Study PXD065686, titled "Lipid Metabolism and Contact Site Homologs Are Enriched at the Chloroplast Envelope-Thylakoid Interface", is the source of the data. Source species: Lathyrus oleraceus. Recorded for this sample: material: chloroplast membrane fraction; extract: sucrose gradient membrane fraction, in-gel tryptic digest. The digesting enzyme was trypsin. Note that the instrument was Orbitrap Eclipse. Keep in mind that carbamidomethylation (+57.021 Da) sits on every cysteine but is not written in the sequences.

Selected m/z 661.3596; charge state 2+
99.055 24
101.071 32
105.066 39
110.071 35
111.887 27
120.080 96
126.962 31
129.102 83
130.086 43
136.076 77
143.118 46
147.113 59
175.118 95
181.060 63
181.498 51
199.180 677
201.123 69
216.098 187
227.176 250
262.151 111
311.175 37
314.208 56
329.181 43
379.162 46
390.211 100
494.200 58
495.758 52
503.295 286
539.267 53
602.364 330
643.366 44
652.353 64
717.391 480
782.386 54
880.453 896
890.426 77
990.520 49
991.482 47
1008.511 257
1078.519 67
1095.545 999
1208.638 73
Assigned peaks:
1095.545 → y9
880.453 → y7
199.180 → a2
717.391 → y6
602.364 → y5
503.295 → y4
1008.511 → y8
227.176 → b2
216.098 → internal SQ
262.151 → y2
390.211 → y3
175.118 → y1
136.076 → imm(Y)
1208.638 → y10
201.123 → internal LS
1078.519 → y9-NH3
652.353 → precursor-H2O^2
314.208 → b3
539.267 → y9-H2O^2
495.758 → y8-H2O^2
991.482 → y8-NH3
379.162 → internal SQY
329.181 → internal LSQ
311.175 → internal LSQ-H2O
101.071 → imm(Q)
Proposed sequence: LLSQYDVLQSR
Match probability: 99%
Modifications: none | Precursor error: +0.7 ppm | Backbone bonds with an ion: 10 of 10 | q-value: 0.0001 | Observed mass: 1320.705 Da | Residues whose order the peaks leave open: none